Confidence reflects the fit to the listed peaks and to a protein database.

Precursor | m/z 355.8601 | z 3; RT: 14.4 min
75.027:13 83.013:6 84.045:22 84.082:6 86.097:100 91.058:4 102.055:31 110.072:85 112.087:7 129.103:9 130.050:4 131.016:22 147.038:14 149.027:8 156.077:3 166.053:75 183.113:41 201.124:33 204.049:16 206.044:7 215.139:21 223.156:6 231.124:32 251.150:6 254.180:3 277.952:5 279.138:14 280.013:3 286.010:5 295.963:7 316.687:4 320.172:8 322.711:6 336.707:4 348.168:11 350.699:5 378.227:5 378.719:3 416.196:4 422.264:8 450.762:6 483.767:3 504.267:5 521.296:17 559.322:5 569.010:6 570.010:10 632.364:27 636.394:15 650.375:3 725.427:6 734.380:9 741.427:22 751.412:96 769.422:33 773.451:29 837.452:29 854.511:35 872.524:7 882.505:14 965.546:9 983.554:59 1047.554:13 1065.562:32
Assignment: EVHRKHIM[+15.9949] (confidence 99%)
Modifications: oxidation on M8
Chemical formula: C45H76N16O12S
Calculated mass: 1064.5549 Da
Matched intensity: 55%
Protein: Large ribosomal subunit protein uL18 (RPL5, P46777)
Protein's organism: Homo sapiens
Residues the ladder does not order: E1-V2, R4-K5
Peak annotations:
y1 +M[+15.9949]: 166.053
y2 +I: 279.138
y3 +H: 416.196
y5(2+) +RK: 350.699
y6 +H: 837.452
b5: 650.375
b7(2+) +HI: 450.762
y2-CH4SO: 215.139
y5-CH4SO: 636.394
y6-CH4SO: 773.451
y7-CH4SO: 872.524
b3-H2O: 348.168
b4-H2O: 504.267
b5-H2O: 632.364
b5-H2O(2+): 316.687
b6-H2O: 769.422
b7-H2O: 882.505
a1: 102.055
a2: 201.124
parent: 1065.562
int(HI-CO): 223.156
int(HI): 251.150
int(HRK): 422.264
int(HRKH): 559.322
imm(E-H2O): 84.045
imm(K-NH3): 84.082
imm(L/I): 86.097
imm(H): 110.072
imm(R-NH3): 112.087

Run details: The sample was obtained from Homo sapiens. The study maps the MHC class I immunopeptidome of human melanoma to identify tumor antigens for immunotherapy. HLA class I-bound peptides were immunopurified and sequenced by LC-MS/MS, and the peptides were identified against sample-specific databases built from RNA-sequencing. The deposited runs come from several melanoma samples (cell lines or tumor tissues), each injected once or twice, with no treatment groups. The sample: extract: MHC class I immunoprecipitated peptides. Take into account that no protease digestion was applied to these peptides. Acquisition instrument: orbitrap.